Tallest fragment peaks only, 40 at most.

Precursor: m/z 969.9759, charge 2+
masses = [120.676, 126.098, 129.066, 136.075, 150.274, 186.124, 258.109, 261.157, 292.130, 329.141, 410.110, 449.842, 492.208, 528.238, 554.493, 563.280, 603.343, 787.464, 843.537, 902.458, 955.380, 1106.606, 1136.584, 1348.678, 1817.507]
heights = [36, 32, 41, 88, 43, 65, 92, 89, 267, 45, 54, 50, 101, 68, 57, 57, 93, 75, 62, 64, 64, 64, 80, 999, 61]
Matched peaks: 129.066 -> int. GA; 136.075 -> Imm-Y; 258.109 -> int. GAE; 261.157 -> y2; 292.130 -> b3; 492.208 -> b5; 603.343 -> y6; 787.464 -> y8; 1136.584 -> y11; 1348.678 -> y13
Candidate sequences:
* AYGAEVPDSFDALGVSVNK (confidence 90%)
Chemical formula: C86H131N21O30; Theoretical neutral mass: 1937.9371 Da; Backbone bonds with an ion: 7 of 18; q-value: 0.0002; From protein: ATP-citrate synthase (LOC113505697, A0A7E5WTZ2); Residues: 770-788; Protein's organism: Trichoplusia ni; Residues whose order the peaks leave open: A1-G3, A4-E5, P7-D8, S9-D11, A12-L13, G14-V17, N18-K19

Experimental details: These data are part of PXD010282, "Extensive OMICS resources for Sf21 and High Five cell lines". Species in the dataset: Spodoptera frugiperda and Trichoplusia ni. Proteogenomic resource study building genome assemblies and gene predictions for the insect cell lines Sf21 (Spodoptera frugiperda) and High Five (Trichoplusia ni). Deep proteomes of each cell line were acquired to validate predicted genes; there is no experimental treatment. The sample: strain: High Five; material: cells; extract: tryptic peptides, high pH reversed-phase prefractionated; method: MaxQuant Andromeda peak list, HCD FTMS. Proteolytic enzyme: trypsin. These are deconvoluted peaks, so an ion of higher charge, the precursor included, can appear at its 1+ m/z.